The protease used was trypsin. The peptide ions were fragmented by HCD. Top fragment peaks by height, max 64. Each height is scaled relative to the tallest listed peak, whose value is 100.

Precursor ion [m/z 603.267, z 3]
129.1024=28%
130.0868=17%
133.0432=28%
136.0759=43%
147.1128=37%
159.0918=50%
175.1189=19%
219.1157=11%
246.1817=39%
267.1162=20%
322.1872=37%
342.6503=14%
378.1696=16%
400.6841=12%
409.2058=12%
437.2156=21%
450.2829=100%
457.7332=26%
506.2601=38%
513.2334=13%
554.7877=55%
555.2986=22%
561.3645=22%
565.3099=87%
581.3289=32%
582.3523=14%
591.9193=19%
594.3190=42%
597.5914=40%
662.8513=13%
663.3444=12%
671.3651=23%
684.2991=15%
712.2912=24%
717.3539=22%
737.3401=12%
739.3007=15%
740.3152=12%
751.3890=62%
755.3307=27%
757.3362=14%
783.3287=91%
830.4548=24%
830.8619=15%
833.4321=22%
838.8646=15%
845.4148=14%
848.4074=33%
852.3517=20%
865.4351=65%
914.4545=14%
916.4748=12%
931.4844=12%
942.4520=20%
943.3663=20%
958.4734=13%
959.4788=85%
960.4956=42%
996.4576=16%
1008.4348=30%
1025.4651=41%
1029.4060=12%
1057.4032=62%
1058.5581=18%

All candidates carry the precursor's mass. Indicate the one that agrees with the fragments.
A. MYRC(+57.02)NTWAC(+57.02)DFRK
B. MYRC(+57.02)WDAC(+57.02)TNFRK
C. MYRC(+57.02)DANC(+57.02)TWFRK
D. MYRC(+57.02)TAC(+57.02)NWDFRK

Answer: D
Looking at matched b and y ions, we get 5 for A, 4 for B, 4 for C and 11 for D.

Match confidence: very high, 99%
Explained peaks: y1-H2O at 129.1024, y1-NH3 at 130.0868, imm(C(cam)) at 133.0432, imm(Y) at 136.0759, y1 at 147.1128, imm(W) at 159.0918, a2 at 267.1162, y3 at 450.2829, y7²⁺ at 513.2334, y4 at 565.3099, precursor-NH3³⁺ at 597.5914, a5 at 684.2991, b5 at 712.2912, y5 at 751.3890, a6 at 755.3307, b6 at 783.3287, y6-NH3 at 848.4074, y6 at 865.4351, b7 at 943.3663, y7-NH3 at 1008.4348, y7 at 1025.4651, a8 at 1029.4060, b8 at 1057.4032